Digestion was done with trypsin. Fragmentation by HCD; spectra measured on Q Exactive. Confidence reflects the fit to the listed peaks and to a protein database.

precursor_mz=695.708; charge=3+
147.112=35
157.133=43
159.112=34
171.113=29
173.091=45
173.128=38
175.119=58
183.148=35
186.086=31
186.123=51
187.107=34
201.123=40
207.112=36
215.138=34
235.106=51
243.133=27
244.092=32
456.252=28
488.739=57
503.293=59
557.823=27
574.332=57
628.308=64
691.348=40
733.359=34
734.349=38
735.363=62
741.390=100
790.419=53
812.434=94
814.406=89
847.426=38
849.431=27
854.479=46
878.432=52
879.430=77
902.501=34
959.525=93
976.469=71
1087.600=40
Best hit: no reliable match